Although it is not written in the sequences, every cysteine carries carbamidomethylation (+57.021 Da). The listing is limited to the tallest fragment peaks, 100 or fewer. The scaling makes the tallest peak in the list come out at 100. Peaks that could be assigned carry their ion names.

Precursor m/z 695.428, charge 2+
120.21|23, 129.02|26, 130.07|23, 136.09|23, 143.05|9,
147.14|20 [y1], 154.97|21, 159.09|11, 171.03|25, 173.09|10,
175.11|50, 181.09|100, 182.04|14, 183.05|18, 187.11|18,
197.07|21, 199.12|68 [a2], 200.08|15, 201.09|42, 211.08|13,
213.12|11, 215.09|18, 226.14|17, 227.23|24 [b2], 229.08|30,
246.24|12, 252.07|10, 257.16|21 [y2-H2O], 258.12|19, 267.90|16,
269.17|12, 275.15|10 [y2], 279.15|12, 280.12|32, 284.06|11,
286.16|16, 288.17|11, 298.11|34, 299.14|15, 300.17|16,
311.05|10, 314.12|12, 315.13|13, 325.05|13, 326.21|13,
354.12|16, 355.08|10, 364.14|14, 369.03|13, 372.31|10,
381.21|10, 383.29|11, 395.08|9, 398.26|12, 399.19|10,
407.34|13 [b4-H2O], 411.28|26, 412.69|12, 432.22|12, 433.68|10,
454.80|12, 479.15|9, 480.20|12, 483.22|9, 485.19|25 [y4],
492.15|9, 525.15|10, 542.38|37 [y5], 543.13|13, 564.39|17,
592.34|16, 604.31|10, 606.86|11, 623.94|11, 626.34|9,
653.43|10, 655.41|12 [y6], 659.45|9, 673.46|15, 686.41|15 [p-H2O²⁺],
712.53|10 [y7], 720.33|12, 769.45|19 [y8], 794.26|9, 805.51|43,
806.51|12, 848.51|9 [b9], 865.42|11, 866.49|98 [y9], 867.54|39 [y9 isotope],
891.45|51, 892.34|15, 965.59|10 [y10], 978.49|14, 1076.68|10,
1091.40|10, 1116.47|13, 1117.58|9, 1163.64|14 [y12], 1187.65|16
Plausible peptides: {"LLPTVPGGLGPIQK": "very strong"}
Modifications: none
Calculated monoisotopic mass: 1388.8391 Da
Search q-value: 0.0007
Protein: T-complex 11 like 1 (Tcp11l1, A0A8I5ZPS2)
Location: 461-474
Organism: Rattus norvegicus
Precursor neutral mass: 1388.841 Da
Order not shown by the fragments: P3-T4, P11-I12

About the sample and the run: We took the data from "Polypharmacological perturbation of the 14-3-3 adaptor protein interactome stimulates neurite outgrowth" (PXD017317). The analysed material came from Rattus norvegicus. Recorded for this sample: material: cortical neuron lysate; time: 7 days in vitro; extract: GST-14-3-3 epsilon pull-down. The digesting enzyme was trypsin. Mass spectrometer used: Orbitrap Fusion. Low-resolution MS/MS; allow 0.5 m/z on fragment masses.